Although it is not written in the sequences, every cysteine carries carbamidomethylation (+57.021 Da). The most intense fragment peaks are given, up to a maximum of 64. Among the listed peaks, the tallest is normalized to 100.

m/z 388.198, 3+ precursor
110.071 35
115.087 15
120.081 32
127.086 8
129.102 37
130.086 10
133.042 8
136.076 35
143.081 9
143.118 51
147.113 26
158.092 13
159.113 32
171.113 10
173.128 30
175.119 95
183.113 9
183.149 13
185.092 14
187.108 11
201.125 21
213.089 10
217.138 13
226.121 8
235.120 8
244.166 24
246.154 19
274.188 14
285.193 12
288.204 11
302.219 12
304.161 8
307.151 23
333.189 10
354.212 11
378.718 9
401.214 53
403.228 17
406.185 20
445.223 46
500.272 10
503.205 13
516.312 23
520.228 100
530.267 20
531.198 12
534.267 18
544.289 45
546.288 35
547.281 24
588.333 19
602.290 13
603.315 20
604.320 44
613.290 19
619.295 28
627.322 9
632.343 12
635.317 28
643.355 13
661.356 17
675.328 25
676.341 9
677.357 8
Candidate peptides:
  KGVCVVNCAR [confident]
Mods: only the fixed ones; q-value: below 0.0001; Protein match: D-3-phosphoglycerate dehydrogenase (PHGDH, Q5EAD2); Protein's organism: Bos taurus; Measured neutral mass: 1161.572 Da; Order not fixed by the main ion series: K1-V3
Peak identities: {"y4": 520.228, "y1": 175.119, "b4": 445.223, "b5": 544.289, "y5": 619.295, "y3": 406.185, "y2": 246.154, "y1-NH3": 158.092, "y4-NH3": 503.205, "b6": 643.355, "b3": 285.193, "imm. C(cam)": 133.042}

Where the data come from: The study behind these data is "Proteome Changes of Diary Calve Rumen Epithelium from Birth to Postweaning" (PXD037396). Material from Bos taurus was analysed. Sample details: strain: Holstein; material: rumen epithelium. Cleavage enzyme: trypsin. Spectra were acquired by HCD fragmentation; the instrument was Q Exactive HF.